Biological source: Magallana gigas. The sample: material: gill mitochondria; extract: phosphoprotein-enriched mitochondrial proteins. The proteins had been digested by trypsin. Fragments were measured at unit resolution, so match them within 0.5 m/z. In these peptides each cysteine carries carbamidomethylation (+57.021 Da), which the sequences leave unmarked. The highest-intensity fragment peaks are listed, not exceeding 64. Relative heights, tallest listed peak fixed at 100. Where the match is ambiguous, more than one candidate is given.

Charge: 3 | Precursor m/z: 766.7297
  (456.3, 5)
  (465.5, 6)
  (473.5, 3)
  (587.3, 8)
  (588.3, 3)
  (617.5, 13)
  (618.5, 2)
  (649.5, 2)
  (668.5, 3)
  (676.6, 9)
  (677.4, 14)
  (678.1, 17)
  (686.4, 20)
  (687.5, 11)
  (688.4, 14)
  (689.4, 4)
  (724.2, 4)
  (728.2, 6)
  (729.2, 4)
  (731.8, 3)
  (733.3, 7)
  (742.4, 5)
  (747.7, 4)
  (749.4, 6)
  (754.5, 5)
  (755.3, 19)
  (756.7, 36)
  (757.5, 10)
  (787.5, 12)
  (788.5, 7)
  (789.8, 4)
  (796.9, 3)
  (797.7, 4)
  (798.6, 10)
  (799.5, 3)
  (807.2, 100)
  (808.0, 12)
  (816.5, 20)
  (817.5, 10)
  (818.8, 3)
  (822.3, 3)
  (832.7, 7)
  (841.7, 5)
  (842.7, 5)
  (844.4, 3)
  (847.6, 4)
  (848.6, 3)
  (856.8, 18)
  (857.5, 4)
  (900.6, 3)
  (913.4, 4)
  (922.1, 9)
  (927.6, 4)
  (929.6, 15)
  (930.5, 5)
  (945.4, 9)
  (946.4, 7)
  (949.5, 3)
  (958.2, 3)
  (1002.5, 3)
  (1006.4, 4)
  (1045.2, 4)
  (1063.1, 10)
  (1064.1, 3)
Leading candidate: GVDLAMVTGTGPNGVIQADDVLR - firm
Mods: none
Theoretical neutral mass: 2297.1685 Da
Share of listed intensity explained: 60%
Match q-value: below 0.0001
Precursor neutral mass: 2297.167 Da
Stretches of unproven order: G1-A5, P12-V15, D19-R23
Identified fragments:
  (456.3, 5) = b5
  (465.5, 6) = unassigned
  (473.5, 3) = unassigned
  (587.3, 8) = b6
  (588.3, 3) = b6+i
  (617.5, 13) = y5
  (618.5, 2) = y5+i
  (649.5, 2) = unassigned
  (668.5, 3) = unassigned
  (676.6, 9) = b15-H2O(2+)
  (677.4, 14) = y13(2+)
  (678.1, 17) = unassigned
  (686.4, 20) = b7
  (687.5, 11) = b7+i
  (688.4, 14) = y6
  (689.4, 4) = y6+i
  (724.2, 4) = unassigned
  (728.2, 6) = unassigned
  (729.2, 4) = unassigned
  (731.8, 3) = unassigned
  (733.3, 7) = unassigned
  (742.4, 5) = unassigned
  (747.7, 4) = unassigned
  (749.4, 6) = unassigned
  (754.5, 5) = unassigned
  (755.3, 19) = unassigned
  (756.7, 36) = y15(2+)
  (757.5, 10) = unassigned
  (787.5, 12) = b8
  (788.5, 7) = b8+i
  (789.8, 4) = unassigned
  (796.9, 3) = unassigned
  (797.7, 4) = unassigned
  (798.6, 10) = unassigned
  (799.5, 3) = unassigned
  (807.2, 100) = y16(2+)
  (808.0, 12) = unassigned
  (816.5, 20) = y7
  (817.5, 10) = y7+i
  (818.8, 3) = unassigned
  (822.3, 3) = unassigned
  (832.7, 7) = unassigned
  (841.7, 5) = unassigned
  (842.7, 5) = unassigned
  (844.4, 3) = b9
  (847.6, 4) = unassigned
  (848.6, 3) = unassigned
  (856.8, 18) = y17(2+)
  (857.5, 4) = unassigned
  (900.6, 3) = unassigned
  (913.4, 4) = unassigned
  (922.1, 9) = y18(2+)
  (927.6, 4) = unassigned
  (929.6, 15) = y8
  (930.5, 5) = y8+i
  (945.4, 9) = unassigned
  (946.4, 7) = unassigned
  (949.5, 3) = unassigned
  (958.2, 3) = unassigned
  (1002.5, 3) = b11
  (1006.4, 4) = unassigned
  (1045.2, 4) = unassigned
  (1063.1, 10) = unassigned
  (1064.1, 3) = unassigned